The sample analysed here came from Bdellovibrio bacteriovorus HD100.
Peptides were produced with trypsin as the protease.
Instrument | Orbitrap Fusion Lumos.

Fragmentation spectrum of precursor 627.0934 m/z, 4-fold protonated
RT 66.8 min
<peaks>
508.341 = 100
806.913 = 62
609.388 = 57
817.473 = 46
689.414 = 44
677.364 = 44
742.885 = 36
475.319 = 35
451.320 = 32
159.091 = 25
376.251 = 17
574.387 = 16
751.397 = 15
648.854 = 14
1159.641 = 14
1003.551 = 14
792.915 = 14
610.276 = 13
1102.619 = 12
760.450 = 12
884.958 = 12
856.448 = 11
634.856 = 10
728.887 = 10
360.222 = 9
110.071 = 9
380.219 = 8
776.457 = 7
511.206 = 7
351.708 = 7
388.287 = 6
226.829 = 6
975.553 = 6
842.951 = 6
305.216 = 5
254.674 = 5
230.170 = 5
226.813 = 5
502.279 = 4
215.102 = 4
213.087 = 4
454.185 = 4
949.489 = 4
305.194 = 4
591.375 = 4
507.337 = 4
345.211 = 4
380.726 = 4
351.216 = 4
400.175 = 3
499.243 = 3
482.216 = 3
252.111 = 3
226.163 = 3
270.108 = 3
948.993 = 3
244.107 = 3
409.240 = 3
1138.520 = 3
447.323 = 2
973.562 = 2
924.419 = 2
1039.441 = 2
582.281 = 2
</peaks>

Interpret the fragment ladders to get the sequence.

The precursor sits at m/z 627.0934 with charge 4+, so the neutral mass is 2504.344 Da.

y series, reading in from the C-terminus, initial value water plus a proton (19.018):
y1 451.320: +432.302 = K(+304.21)
y2 508.341: +57.021 = G
y3 609.388: +101.047 = T
Remaining mass between the last y ion and MH+: 1895.96 = residues left unassigned

b ions: N-terminus first, starting mass one proton (1.007):
b1 376.251: +375.244 = A with the terminal +304.21
b2 475.319: +99.068 = V
b3 574.387: +99.068 = V
b4 689.414: +115.027 = D
b5 760.450: +71.036 = A
b6 817.473: +57.023 = G
b7 1003.551: +186.078 = W
b8 1102.619: +99.068 = V
b9 1159.641: +57.022 = G

From b 1159.641, y 609.388 and the neutral mass: 737.33 = residues left unassigned

Together the steps give (tmtpro)-AVVDAGWVG{737.33}TGK(tmtpro), with each open stretch written as its mass.

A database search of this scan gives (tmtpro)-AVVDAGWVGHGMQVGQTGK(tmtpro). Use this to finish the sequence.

- HGMQVGQ: calculated 737.328, observed 737.33
Calculated mass 2504.346 Da; observed 2504.344 Da.

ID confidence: firm
Interpreted peaks:
451.32 y1+
226.16 y1++
508.34 y2+
254.67 y2++
609.39 y3+
305.19 y3++
376.25 b1+
475.32 b2+
574.39 b3+
689.41 b4+
760.45 b5+
817.47 b6+
1003.55 b7+
1102.62 b8+
1159.64 b9+
648.85 b10++
677.36 b11++
742.89 b12++
806.91 b13++
856.45 b14++
884.96 b15++
948.99 b16++
591.38 y3-H2O+
360.22 y4-H2O++
776.46 y5-H2O+
447.32 a2+
975.55 a7+
215.10 int. VD
244.11 int. GW
252.11 int. GHG
454.19 int. HGMQ
110.07 immonium H
159.09 immonium W
305.22 whole tag
949.49 b16++ isotope